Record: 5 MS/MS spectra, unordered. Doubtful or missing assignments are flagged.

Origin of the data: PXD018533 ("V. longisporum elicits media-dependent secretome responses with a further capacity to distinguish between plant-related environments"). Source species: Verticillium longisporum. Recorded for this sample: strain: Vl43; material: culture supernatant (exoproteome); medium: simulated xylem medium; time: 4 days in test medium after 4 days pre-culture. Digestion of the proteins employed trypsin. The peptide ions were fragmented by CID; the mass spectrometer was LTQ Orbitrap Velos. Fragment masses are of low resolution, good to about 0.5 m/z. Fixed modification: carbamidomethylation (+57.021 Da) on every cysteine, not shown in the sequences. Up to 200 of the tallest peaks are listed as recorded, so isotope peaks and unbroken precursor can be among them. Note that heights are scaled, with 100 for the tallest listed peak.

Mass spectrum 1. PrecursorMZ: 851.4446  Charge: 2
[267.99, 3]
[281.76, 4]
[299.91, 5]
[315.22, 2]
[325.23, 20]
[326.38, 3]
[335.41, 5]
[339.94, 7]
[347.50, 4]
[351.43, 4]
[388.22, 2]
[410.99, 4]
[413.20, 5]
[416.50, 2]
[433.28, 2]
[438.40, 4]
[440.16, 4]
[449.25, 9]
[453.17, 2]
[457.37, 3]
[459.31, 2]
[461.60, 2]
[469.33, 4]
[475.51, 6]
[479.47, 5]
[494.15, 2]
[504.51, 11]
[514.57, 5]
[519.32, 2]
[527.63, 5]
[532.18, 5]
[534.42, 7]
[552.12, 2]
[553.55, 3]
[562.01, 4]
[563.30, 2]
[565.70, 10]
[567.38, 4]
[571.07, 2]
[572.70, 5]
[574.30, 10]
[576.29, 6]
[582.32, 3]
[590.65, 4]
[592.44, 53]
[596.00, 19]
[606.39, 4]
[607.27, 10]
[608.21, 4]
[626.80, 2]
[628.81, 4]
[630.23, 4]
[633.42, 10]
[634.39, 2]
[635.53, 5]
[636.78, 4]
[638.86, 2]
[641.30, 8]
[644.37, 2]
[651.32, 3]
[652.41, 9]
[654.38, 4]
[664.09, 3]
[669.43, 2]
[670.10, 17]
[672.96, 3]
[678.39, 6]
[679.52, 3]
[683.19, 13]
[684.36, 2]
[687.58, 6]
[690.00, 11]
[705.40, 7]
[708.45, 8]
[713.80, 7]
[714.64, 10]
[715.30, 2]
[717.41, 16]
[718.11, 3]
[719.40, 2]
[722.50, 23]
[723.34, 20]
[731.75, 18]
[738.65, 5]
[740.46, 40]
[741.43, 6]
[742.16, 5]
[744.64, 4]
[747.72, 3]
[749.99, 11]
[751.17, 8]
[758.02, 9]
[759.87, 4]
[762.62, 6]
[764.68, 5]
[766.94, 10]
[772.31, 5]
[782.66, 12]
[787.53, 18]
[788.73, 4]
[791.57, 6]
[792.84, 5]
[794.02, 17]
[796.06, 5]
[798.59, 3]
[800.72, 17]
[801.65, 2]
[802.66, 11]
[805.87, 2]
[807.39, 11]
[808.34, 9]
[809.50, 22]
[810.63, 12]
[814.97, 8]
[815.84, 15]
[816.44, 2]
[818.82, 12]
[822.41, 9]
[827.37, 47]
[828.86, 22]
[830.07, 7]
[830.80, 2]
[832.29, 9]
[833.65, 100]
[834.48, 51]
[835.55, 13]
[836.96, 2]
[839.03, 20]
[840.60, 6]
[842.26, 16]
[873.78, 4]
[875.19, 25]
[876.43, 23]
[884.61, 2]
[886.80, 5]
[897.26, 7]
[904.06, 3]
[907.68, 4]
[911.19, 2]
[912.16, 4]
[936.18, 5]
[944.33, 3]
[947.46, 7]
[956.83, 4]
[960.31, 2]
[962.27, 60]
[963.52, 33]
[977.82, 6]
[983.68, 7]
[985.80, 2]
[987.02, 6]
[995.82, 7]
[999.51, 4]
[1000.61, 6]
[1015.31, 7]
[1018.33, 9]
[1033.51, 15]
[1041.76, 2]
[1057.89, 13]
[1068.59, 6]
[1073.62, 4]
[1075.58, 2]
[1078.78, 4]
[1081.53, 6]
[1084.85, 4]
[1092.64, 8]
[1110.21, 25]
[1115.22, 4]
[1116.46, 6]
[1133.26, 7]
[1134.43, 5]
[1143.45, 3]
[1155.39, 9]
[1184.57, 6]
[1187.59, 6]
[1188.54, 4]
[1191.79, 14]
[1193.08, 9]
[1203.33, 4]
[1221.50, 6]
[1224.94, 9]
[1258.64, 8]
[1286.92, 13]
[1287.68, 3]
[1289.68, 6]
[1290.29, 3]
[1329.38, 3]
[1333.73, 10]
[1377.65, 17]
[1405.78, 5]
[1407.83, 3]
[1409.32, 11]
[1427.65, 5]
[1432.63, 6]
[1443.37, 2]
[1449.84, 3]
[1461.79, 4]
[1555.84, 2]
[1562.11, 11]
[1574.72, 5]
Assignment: AVNILGTASPADPGYGAK
P(correct): 0.99
Intensity explained: 20%; Observed mass: 1700.875 Da
Marked peaks:
962.27  y10
592.44  y6
827.37  b9
740.46  b8
875.19  y9
722.50  b8-18
842.26  prec-18^2+
815.84  y17^2+
1033.51  y11
574.30  y6-18
641.30  a7
1116.46  y12-18
741.43  b8 iso1
1427.65  b15
267.99  b3-17
944.33  y10-18
651.32  b7-18
494.15  b5-17

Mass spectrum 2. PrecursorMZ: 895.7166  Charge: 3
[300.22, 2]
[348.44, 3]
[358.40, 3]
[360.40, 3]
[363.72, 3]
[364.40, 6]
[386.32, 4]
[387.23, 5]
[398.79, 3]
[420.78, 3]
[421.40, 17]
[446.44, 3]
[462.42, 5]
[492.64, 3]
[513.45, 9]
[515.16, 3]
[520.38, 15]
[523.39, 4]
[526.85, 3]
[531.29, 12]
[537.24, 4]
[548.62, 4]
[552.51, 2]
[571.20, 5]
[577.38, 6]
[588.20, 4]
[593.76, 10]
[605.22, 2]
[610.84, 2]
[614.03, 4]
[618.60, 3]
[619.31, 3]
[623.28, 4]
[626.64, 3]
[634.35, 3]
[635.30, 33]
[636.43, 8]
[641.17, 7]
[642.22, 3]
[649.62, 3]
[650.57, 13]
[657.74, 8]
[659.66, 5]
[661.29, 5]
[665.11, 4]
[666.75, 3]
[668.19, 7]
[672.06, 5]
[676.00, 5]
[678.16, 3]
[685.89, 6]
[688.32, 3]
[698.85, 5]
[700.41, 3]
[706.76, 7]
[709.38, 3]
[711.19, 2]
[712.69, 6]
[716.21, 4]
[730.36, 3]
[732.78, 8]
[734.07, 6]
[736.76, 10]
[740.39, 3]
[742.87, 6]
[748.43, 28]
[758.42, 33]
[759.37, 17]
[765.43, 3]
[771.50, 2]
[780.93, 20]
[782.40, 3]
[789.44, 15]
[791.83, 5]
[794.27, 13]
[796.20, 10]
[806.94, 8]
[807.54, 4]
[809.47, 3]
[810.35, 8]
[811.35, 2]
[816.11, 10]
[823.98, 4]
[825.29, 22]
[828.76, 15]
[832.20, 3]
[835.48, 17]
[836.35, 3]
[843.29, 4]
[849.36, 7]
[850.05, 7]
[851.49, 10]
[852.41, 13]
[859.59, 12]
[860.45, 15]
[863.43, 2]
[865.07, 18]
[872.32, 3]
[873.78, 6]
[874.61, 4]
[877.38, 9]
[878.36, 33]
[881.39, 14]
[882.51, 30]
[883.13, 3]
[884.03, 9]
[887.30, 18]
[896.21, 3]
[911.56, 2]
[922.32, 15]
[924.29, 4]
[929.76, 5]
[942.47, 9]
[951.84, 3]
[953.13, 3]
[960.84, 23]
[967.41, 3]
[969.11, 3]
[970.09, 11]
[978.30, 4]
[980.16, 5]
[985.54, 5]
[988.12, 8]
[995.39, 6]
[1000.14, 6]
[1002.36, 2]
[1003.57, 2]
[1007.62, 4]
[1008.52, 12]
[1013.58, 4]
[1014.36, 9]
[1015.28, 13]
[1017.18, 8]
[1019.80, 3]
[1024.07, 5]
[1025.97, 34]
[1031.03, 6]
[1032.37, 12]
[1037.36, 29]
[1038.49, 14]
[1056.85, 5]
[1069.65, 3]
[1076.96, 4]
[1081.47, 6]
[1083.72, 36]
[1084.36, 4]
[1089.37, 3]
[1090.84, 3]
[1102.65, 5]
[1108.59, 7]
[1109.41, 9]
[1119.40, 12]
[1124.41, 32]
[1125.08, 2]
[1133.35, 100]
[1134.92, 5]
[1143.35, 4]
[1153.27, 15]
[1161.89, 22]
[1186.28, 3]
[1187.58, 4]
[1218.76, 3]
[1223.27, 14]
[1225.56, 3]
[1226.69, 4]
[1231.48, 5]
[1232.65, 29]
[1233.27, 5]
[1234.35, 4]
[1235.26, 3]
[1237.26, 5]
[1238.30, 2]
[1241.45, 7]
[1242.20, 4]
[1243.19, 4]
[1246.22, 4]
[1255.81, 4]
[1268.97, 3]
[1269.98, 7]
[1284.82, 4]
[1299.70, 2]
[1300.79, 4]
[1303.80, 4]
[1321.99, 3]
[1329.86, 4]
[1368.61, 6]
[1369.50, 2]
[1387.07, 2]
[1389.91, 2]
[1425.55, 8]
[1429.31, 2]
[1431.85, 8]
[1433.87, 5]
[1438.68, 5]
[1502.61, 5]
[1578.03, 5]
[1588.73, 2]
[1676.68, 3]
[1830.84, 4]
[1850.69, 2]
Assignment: SNCGTNHGSVGDIMFADSSIDVGCGK
P(correct): 0.99
Intensity explained: 36%; Observed mass: 2684.128 Da
Marked peaks:
1133.35  b22^2+
1083.72  y21^2+ or b21^2+
1025.97  b20^2+
635.30  y6
1124.41  b22-18^2+ or b22-17^2+
882.51  b17^2+
1232.65  b24-18^2+
1037.36  y10
748.43  y7
1161.89  b23^2+
825.29  b16^2+
421.40  y4
835.48  y8
922.32  y9
520.38  y5 or b5
789.44  b15^2+
1038.49  y10 iso1
650.57  b13^2+
593.76  b12^2+
816.11  b16-18^2+
1014.36  b10
810.35  b8-18
636.43  y6 iso1
1108.59  y11
634.35  b6
771.50  b7

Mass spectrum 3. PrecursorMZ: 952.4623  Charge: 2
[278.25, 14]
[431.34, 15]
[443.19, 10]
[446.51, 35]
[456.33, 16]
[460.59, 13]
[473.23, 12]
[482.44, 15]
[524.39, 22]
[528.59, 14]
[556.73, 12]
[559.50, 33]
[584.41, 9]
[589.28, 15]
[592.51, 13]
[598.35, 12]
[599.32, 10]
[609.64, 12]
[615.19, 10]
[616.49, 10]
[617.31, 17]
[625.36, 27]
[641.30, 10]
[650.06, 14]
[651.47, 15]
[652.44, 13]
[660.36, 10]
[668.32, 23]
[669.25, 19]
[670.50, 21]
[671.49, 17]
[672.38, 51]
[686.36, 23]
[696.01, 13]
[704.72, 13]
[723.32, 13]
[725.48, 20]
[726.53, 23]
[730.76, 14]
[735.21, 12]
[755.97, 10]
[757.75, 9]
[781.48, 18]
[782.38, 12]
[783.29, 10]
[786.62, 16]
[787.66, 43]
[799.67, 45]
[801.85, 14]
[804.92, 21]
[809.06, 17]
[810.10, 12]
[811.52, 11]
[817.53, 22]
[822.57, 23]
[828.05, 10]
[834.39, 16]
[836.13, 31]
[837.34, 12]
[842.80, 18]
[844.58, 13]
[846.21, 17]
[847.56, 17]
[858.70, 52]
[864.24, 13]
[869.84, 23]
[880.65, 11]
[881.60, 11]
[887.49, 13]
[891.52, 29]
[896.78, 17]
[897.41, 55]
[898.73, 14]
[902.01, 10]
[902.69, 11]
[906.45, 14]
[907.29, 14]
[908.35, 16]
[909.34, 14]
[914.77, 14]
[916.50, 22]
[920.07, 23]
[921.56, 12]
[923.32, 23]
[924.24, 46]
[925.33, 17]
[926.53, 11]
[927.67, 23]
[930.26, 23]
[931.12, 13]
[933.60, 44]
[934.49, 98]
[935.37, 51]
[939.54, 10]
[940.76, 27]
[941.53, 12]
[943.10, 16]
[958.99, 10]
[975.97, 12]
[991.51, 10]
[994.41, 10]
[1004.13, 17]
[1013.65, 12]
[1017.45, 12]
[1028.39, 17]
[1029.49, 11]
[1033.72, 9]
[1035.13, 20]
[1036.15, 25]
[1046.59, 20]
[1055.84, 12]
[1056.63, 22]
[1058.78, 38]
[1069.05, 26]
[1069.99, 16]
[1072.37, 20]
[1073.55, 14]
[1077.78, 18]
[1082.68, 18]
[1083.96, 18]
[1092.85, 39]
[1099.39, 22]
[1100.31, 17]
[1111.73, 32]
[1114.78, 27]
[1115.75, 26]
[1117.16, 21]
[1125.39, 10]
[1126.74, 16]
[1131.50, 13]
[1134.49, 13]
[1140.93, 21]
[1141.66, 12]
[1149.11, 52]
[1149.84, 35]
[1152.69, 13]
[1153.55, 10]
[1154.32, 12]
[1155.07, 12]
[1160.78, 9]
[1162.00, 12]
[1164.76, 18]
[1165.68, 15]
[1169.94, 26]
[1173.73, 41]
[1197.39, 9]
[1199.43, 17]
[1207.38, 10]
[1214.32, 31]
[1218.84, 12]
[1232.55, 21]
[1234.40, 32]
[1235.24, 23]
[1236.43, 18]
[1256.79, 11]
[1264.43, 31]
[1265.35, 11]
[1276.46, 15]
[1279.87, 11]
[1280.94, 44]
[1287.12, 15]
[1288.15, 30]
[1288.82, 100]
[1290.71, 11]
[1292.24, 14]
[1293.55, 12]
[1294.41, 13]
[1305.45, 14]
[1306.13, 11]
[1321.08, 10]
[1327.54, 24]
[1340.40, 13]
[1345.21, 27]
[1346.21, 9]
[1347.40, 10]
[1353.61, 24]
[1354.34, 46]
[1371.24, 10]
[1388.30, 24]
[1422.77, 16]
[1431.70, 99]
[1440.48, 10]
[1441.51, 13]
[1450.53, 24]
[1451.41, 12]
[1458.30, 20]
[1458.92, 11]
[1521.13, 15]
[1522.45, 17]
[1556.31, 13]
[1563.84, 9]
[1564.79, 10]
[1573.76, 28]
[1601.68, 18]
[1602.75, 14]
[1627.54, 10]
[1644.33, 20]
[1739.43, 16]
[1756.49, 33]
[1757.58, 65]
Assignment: unassigned
Observed mass: 1902.910 Da

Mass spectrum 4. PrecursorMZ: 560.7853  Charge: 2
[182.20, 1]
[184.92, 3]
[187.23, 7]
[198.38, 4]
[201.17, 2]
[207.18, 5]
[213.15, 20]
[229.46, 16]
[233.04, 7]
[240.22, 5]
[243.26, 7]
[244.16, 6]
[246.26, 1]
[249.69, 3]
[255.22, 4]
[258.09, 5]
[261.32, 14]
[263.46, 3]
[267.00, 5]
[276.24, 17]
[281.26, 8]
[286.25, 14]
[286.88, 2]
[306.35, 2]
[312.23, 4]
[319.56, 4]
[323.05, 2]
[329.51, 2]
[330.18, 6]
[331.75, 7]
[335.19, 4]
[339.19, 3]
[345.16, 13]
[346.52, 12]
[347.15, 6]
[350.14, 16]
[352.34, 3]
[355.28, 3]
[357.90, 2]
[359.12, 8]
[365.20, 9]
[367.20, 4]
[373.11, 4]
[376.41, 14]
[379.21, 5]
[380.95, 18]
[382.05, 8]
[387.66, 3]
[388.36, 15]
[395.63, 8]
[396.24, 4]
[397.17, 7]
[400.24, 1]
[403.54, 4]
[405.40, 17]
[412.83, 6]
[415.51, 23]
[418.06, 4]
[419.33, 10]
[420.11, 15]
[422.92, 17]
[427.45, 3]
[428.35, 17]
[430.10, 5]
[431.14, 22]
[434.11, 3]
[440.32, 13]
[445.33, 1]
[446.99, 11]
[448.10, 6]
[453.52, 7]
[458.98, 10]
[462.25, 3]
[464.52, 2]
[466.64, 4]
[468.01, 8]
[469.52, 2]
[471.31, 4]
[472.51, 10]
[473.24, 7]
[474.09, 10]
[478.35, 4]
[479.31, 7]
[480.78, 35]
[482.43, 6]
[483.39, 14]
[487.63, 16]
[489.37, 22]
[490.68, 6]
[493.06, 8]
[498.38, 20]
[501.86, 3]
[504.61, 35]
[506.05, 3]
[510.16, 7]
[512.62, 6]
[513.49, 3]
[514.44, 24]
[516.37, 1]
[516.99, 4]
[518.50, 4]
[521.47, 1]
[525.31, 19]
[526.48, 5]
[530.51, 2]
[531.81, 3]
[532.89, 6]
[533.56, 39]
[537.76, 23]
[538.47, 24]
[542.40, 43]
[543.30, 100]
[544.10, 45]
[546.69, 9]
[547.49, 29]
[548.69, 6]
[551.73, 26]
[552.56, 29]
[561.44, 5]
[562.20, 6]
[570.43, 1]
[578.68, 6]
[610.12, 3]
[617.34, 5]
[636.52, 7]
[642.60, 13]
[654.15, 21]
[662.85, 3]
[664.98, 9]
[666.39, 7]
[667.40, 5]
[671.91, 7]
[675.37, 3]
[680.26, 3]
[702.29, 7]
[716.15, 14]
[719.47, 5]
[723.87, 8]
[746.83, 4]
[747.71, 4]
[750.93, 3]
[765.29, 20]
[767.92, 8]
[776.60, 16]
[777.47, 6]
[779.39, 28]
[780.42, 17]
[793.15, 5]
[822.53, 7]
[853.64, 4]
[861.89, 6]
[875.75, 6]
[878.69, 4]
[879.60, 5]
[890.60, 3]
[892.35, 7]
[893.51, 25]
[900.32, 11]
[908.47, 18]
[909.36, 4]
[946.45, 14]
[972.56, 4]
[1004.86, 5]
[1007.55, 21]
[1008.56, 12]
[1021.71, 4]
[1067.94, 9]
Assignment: not identified
Observed mass: 1119.556 Da

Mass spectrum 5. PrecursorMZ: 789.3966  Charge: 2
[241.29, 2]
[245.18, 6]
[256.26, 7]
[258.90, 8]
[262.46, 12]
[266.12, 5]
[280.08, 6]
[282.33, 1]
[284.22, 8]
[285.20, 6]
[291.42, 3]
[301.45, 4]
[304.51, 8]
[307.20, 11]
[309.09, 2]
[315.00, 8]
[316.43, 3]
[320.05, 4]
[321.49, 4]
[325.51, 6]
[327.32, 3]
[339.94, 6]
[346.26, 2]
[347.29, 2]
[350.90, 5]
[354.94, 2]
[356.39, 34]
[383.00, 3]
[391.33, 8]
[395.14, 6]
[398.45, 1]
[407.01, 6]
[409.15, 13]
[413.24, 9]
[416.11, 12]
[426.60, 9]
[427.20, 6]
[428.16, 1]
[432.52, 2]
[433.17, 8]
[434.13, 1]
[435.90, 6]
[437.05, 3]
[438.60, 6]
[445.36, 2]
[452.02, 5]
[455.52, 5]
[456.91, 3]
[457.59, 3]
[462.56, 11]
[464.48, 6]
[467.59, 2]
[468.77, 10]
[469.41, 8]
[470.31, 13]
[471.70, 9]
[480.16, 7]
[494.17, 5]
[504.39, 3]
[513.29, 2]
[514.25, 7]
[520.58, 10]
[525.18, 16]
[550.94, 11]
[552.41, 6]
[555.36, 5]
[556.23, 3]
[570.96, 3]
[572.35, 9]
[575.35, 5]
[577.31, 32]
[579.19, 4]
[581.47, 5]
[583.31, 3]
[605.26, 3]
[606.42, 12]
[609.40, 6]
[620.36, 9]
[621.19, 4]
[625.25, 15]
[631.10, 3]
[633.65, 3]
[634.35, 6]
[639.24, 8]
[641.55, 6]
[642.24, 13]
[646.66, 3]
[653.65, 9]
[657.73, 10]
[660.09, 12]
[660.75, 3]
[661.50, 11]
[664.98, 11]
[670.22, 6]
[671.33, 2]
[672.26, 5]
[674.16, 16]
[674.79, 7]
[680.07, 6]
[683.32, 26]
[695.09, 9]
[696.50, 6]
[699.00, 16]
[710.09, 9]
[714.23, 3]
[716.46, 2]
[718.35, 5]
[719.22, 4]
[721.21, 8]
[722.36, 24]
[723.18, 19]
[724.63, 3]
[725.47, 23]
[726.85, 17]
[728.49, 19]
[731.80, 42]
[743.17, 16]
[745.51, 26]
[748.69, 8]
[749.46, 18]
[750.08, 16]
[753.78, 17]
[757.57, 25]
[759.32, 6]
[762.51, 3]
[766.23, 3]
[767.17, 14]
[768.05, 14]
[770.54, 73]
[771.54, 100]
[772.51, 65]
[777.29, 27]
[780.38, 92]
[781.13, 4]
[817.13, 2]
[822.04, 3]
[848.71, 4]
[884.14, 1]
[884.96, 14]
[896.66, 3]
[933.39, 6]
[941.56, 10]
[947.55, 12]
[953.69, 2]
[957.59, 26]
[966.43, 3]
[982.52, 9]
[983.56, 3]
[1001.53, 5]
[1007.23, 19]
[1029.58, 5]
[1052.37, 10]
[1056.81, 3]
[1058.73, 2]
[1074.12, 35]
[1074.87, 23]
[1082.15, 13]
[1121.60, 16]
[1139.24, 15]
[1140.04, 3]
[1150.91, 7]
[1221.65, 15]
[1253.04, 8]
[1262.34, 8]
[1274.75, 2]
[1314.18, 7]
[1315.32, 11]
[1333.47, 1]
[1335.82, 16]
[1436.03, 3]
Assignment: no peptide assigned
Observed mass: 1576.779 Da